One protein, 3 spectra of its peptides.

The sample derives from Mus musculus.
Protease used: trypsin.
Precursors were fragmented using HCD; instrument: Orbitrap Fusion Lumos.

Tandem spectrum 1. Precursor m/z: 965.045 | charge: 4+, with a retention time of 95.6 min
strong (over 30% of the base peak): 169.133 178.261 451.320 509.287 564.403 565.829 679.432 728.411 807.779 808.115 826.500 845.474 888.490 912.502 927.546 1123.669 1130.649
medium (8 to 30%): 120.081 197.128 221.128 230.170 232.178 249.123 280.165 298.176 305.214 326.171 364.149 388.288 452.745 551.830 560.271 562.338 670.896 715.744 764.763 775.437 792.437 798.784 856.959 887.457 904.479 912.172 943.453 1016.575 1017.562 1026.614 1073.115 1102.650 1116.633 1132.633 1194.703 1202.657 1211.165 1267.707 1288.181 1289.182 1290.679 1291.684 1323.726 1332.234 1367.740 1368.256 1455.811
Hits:
#1 [TMTpro]-GRQEEILPLDQEK[TMTpro]FELEAPVTFDLK[TMTpro], probability 0.99
Fragment assignments:
120.081,imm(F)
169.133,int. PV-CO
197.128,int. PV
221.128,int. TF-CO
249.123,int. TF
280.165,int. PVT-H2O
298.176,int. PVT
305.214,intact tag
326.171,int. PLD
364.149,int. TFD
451.320,y1
452.745,b5 2+
509.287,b6 2+
560.271,int. PVTFD
562.338,y7 2+
564.403,y2
565.829,b7 2+
670.896,b9 2+
679.432,y3
715.744,b13 3+
728.411,b10 2+
764.763,b14 3+
775.437,b4
792.437,b11 2+
807.779,b15 3+
808.115,b15 3+ 13C
826.500,y4
845.474,b16 3+
856.959,b12 2+
887.457,b5-NH3
888.490,b17 3+
904.479,b5
912.172,b18 3+
912.502,b18 3+ 13C
927.546,y5
1017.562,b6
1026.614,y6
1073.115,b13 2+
1102.650,a7
1123.669,y7
1130.649,b7
1194.703,y8
1202.657,b15-NH3 2+
1211.165,b15 2+
1267.707,b16 2+
1332.234,b17 2+
1367.740,b18 2+
1455.811,b10

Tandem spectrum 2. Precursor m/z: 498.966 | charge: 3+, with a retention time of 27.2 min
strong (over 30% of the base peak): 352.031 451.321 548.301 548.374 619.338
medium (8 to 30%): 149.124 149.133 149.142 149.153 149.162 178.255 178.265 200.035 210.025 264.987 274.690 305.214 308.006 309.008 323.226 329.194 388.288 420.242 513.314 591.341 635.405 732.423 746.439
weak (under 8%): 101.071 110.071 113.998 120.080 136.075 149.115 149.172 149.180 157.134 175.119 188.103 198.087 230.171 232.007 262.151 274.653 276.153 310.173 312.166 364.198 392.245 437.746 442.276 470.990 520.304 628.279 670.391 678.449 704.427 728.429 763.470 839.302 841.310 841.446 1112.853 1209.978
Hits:
#1 [TMTpro]-DQAIQSPK[TMTpro], probability 0.99
Fragment assignments:
101.071,imm(Q)
274.690,y2 2+
305.214,intact tag
392.245,a1
420.242,b1
451.321,y1
520.304,a2
548.301,b2
548.374,y2
591.341,a3
619.338,b3
635.405,y3
704.427,a4
732.423,b4
746.439,y4-NH3
763.470,y4

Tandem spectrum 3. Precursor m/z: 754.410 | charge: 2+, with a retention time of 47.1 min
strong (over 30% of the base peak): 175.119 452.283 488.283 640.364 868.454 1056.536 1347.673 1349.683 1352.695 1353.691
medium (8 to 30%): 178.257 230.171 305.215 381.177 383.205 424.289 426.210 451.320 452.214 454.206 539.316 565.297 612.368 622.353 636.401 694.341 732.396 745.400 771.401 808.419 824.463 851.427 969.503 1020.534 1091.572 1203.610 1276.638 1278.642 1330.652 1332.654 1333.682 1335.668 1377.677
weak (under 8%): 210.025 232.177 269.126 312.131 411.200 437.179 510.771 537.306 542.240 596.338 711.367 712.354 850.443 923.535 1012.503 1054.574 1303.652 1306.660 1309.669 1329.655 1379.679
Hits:
#1 [TMTpro]-FSTPPGEALER, probability 0.99
Fragment assignments:
175.119,y1
305.215,intact tag
381.177,int. PPGE
424.289,a1
452.214,int. PPGEA
452.283,b1
488.283,y4
539.316,b2
565.297,int. PPGEAL
612.368,a3
622.353,b3-H2O
640.364,b3
745.400,prec-H2O 2+
771.401,y7
850.443,y8-H2O
851.427,y8-NH3
868.454,y8
969.503,y9
1020.534,b7
1056.536,y10
1091.572,b8

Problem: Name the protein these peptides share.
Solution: Isoform 3 of Titin (Ttn, A2ASS6-3).